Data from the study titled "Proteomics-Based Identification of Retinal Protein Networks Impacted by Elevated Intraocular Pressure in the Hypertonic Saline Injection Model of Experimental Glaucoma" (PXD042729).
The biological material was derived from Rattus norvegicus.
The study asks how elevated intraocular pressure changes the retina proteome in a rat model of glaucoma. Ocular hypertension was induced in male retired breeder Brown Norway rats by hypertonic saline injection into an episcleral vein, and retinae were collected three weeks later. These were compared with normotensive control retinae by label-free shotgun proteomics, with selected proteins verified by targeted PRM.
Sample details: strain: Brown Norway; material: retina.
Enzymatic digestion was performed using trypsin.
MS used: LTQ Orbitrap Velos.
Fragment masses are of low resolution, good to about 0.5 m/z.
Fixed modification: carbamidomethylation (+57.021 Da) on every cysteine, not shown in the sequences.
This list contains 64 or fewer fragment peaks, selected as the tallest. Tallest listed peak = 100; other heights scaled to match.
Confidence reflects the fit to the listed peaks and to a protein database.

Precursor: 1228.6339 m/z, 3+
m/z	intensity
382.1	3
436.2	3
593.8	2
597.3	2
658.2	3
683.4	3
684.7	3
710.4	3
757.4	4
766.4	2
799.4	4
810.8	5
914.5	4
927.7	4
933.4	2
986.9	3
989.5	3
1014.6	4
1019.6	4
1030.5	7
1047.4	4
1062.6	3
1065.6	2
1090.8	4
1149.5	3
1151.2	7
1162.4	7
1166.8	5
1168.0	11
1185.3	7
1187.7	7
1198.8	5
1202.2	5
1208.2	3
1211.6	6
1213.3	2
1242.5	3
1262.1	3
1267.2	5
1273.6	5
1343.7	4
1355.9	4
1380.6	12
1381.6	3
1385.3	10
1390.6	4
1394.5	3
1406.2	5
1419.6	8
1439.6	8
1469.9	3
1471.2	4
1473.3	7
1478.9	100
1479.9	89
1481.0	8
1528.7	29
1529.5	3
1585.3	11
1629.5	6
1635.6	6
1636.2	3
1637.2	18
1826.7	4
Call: LSDVTLVPVSCSELEKVGAGLSSLCLVLSTRPHC 90%
Modifications: only the fixed ones | Elemental formula: C157H267N43O52S3 | Precursor mass error: +1.8 ppm | Bonds covered: 8 of 33 | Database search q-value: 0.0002 | Measured neutral mass: 3682.880 Da | Stretches of unproven order: L1-V4, P8-V9, S10-V17, G18-L24, C25-L28, S29-C34
Annotation: 710.4 b7-H2O | 757.4 y6 | 914.5 y17++ | 1065.6 y9-NH3 | 1242.5 y10 | 1380.6 y25++ | 1478.9 y27++ | 1528.7 y28++ | 1585.3 y29++ | 1635.6 y30++